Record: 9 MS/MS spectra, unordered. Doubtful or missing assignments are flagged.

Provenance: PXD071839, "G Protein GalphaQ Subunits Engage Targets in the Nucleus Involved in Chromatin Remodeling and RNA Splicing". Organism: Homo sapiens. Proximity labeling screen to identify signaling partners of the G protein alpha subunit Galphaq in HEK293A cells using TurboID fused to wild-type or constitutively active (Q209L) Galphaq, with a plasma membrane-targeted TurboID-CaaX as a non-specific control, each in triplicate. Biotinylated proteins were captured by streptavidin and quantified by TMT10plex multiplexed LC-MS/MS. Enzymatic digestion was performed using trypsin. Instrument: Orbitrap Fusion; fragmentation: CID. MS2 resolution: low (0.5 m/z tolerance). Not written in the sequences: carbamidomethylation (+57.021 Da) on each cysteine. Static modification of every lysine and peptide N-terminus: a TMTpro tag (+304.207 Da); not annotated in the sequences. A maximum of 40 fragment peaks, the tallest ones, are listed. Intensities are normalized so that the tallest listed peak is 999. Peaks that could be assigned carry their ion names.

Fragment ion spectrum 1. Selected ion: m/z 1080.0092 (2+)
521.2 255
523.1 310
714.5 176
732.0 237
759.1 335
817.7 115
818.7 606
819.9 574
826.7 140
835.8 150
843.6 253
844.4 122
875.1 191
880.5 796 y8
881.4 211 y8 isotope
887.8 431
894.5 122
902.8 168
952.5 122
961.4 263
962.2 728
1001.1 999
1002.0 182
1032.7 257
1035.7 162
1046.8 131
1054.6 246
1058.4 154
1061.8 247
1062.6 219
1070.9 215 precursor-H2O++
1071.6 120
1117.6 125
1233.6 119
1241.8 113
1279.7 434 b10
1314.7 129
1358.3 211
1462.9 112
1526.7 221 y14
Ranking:
1. AGSISSEEVDGSQGNMMR | 60%
2. anything else | 40%

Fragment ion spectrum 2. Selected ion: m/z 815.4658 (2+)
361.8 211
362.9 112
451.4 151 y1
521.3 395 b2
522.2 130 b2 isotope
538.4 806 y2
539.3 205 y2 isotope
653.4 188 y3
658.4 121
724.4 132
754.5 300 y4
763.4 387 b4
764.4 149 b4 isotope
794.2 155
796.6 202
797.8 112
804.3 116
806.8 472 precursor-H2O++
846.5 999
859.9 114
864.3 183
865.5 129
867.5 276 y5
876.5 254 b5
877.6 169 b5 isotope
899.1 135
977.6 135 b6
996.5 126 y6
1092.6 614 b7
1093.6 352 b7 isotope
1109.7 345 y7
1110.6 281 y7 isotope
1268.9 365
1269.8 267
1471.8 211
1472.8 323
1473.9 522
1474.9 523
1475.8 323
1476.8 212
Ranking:
1. TDLEITDSK | 99%
Modifications: only the fixed ones | Mass error: +3.2 ppm

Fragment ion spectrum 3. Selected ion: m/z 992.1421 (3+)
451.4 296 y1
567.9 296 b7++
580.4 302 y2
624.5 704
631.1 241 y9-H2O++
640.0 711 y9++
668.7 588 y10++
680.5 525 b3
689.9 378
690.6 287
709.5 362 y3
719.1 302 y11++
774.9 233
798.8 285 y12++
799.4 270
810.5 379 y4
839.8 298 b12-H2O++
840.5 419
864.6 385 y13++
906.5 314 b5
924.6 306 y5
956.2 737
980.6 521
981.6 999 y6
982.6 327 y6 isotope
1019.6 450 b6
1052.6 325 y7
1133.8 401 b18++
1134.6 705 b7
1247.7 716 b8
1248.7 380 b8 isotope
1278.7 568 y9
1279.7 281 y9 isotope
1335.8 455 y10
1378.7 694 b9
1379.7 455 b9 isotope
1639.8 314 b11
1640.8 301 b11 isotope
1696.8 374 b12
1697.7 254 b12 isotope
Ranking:
1. EMDPEIDIMCTGPEAGNTEEK | 99%
Modifications: only the fixed ones | Mass error: +4.8 ppm

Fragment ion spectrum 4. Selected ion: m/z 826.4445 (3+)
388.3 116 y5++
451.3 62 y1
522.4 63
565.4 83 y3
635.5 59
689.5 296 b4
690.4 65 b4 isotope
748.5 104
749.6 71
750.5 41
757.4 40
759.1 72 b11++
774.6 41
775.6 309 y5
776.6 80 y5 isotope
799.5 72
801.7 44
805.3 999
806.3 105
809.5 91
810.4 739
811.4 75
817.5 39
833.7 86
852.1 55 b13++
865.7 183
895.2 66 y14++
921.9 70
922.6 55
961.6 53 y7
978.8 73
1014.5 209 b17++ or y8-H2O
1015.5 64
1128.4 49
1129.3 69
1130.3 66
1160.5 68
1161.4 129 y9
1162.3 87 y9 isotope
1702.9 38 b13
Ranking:
1. SPTVPCLQEEAGEPLGGK | 90%
Modifications: only the fixed ones | Mass error: -0.5 ppm

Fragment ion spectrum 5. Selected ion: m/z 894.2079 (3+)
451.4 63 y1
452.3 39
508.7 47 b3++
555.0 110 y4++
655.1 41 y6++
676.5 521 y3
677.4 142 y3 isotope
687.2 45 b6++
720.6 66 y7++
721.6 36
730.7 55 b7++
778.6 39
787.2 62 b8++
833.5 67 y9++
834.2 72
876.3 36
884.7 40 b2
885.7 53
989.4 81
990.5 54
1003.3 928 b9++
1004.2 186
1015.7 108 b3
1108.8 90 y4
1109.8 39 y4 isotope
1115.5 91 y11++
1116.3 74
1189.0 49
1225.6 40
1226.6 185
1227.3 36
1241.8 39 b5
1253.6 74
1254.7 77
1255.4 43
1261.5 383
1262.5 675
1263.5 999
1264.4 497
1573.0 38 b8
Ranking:
1. FKMPEMSIKPQK | 99%
Modifications: only the fixed ones | Mass error: +2.1 ppm

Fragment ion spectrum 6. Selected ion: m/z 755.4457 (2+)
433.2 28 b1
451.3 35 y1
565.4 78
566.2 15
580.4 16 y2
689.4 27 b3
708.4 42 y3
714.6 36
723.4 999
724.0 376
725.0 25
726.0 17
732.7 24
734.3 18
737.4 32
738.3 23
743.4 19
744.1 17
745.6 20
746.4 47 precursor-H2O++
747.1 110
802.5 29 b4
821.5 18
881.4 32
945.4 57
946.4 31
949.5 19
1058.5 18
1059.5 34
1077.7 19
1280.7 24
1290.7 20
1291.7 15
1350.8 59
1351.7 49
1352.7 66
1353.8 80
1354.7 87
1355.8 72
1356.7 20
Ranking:
1. QQQIQEK | 65%
2. QQQLQEK | 25%
Mass alone cannot separate the I and L versions.

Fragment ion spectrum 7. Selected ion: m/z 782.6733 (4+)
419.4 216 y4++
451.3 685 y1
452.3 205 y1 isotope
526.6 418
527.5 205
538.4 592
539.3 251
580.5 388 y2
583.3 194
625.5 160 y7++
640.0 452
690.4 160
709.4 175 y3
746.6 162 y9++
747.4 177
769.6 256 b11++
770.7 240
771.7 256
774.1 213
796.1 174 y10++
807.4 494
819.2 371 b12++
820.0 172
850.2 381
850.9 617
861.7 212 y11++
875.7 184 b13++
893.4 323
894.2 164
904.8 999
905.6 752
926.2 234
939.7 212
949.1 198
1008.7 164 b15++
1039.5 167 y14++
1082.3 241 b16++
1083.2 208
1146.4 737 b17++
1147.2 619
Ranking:
1. QYALSLANLQMVLEHFQQEEK | 99%
Modifications: only the fixed ones | Mass error: -0.9 ppm

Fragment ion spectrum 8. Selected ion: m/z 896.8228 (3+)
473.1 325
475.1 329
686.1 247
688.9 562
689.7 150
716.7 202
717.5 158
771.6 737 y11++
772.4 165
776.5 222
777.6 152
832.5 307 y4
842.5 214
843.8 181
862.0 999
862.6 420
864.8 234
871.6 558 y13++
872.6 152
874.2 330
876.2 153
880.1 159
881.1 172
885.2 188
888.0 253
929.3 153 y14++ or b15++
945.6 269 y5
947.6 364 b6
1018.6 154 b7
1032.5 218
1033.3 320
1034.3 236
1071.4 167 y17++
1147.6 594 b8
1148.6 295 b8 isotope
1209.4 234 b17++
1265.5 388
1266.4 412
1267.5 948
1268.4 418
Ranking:
1. NENGIDAEPAEEAVIQKPR | 90%
Modifications: only the fixed ones | Mass error: +3.4 ppm

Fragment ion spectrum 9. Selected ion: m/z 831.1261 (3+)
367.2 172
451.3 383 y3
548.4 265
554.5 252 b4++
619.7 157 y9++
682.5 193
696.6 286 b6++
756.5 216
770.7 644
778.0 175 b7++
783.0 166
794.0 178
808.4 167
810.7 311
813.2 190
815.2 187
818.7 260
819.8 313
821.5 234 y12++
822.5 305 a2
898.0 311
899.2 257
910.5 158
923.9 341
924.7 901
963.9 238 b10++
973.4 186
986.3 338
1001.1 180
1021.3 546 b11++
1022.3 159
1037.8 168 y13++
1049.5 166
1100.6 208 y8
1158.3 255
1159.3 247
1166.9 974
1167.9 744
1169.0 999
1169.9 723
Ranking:
1. LKQEFHYIEEDLYR | 99%
Modifications: only the fixed ones | Mass error: +6.4 ppm